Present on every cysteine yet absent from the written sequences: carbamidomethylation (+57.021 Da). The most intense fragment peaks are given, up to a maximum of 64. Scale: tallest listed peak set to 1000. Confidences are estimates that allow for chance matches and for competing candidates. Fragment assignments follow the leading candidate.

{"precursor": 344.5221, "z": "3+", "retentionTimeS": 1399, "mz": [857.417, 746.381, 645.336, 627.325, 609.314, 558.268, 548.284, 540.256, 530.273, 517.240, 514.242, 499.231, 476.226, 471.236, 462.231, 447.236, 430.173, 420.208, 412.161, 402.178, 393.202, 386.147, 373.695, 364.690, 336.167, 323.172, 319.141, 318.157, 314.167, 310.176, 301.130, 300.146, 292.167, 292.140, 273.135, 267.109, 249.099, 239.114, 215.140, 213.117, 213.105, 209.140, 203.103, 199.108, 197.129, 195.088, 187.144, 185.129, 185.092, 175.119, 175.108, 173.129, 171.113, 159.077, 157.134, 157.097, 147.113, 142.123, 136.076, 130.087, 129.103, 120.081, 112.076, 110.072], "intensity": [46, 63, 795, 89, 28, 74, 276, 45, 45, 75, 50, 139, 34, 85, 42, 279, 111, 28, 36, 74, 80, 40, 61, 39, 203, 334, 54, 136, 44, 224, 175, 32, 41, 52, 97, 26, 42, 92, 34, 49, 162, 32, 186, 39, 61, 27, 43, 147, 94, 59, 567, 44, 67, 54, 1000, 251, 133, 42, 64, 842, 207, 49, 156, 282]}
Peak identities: y1 147.113 | y2 310.176 | y3 447.236 | y4 548.284 | y5 645.336 | y5++ 323.172 | y6 746.381 | y6++ 373.695 | b2 185.129 | y1-H2O 129.103 | y1-NH3 130.087 | y2-H2O 292.167 | y4-H2O 530.273 | y5-H2O 627.325 | y5-H2O++ 314.167 | y6-H2O++ 364.690 | a2 157.134 | int TP-CO 171.113 | int TT-CO 175.108 | int TT-H2O 185.092 | int LT-CO 187.144 | int LT-H2O 197.129 | int TP 199.108 | int TT 203.103 | int LT 215.140 | int TH 239.114 | int HY-CO 273.135 | int HY 301.130 | int PTH-H2O 318.157 | int PTH 336.167 | int THY 402.178 | int PTHY 499.231 | H immonium 110.072 | Y immonium 136.076
Interpretation: ALTTPTHYK, 99%
Mods: none
Elemental formula: C47H74N12O14
Backbone bonds with an ion: 7 of 8
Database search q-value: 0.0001
Stretches of unproven order: A1-L2

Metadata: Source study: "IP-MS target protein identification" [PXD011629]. For digestion, trypsin was used. How were the ions fragmented? By HCD.